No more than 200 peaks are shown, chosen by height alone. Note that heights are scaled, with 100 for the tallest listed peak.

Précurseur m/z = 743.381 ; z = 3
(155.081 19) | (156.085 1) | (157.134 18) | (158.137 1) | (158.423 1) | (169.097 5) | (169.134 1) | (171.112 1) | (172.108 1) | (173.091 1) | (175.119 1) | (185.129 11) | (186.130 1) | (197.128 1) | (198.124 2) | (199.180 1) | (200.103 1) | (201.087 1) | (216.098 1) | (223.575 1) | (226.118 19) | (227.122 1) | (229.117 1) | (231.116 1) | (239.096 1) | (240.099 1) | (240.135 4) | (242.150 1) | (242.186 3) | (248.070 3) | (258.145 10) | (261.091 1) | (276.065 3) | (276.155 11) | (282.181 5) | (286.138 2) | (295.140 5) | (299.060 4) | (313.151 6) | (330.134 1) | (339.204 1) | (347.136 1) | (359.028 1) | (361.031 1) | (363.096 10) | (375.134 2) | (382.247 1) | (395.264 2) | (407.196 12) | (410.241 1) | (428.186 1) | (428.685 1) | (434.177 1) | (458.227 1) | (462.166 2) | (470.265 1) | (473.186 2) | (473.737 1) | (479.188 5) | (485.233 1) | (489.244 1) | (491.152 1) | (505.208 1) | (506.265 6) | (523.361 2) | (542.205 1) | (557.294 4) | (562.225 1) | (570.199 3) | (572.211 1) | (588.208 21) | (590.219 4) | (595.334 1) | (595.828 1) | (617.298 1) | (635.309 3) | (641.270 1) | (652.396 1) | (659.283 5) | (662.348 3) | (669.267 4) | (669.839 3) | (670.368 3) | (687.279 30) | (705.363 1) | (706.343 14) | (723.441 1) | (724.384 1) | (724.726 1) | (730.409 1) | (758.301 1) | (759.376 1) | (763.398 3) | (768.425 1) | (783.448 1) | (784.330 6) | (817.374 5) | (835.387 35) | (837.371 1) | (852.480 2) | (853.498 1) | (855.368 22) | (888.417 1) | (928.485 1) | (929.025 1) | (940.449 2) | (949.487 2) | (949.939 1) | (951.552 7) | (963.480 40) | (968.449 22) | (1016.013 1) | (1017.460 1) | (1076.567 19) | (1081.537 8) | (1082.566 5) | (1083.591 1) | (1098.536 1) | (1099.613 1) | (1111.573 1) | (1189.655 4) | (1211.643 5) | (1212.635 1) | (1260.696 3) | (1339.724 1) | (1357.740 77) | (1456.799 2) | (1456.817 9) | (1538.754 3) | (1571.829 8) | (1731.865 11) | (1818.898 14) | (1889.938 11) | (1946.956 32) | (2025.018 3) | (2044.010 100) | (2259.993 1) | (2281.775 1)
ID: LAPGASC[Carbamidomethyl]DVPALLKEAEVMEK (high)
PTMs: carbamidomethylation on C7
Molecular formula: C96H162N24O32S2
Calculated monoisotopic mass: 2227.1228 Da
Share of listed intensity explained: 76%
Bonds covered: 18 of 20
Protein: Proteasome assembly chaperone family protein (NVIE_025190, A0A060HMR8)
Protein positions: 235-255
Neutral mass: 2227.121 Da
Order not shown by the fragments: L1-A2, E20-K21
Fragment matches: 2044.010: y19, 1357.740: y12, 963.480: y8, 835.387: y7, 1946.956: y18, 968.449: b10, 588.208: internal PGASC[Carbamidomethyl]D, 155.081: internal PG, 226.118: internal APG, 1076.567: y9, 157.134: a2, 706.343: y6, 1818.898: y16, 407.196: y3, 1889.938: y17, 1731.865: y15, 185.129: b2, 276.155: y2, 258.145: y2-H2O, 363.096: internal SC[Carbamidomethyl]D, 1456.817: y13, 1571.829: y14, 506.265: y4, 313.151: internal PGAS, 817.374: y7-H2O, 169.097: internal AP, 282.181: b3, 1189.655: y10, 1260.696: y11, 242.186: internal LK, 276.065: internal C[Carbamidomethyl]D, 635.309: y5, 248.070: internal SC[Carbamidomethyl], 670.368: y12-H2O++, 462.166: internal SC[Carbamidomethyl]DV, 395.264: internal PALL, 523.361: internal PALLK, 940.449: a10, 375.134: internal C[Carbamidomethyl]DV, 261.091: internal ME, 1339.724: y12-H2O, 156.085: internal PG iso1, 197.128: internal VP, 458.227: internal KEAE, 382.247: a5, 617.298: y5-H2O, 410.241: b5, 173.091: internal EA-CO, 339.204: b4, 169.134: internal VP-CO, 201.087: internal EA, 158.137: a2 iso1, 227.122: internal APG iso1, 595.334: y10++, 216.098: internal GAS, 229.117: internal EV, 186.130: b2 iso1, 231.116: internal VM

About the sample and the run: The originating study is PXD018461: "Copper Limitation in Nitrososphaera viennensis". Sample origin: Nitrososphaera viennensis EN76. Recorded for this sample: strain: EN76; material: cells; treatment: copper limitation (TETA chelator); time: 13 days; extract: TRIzol protein extract. Digest: trypsin. Recorded on Q Exactive Plus. Fragment m/z values are singly charged equivalents where a charge could be assigned, and as recorded otherwise.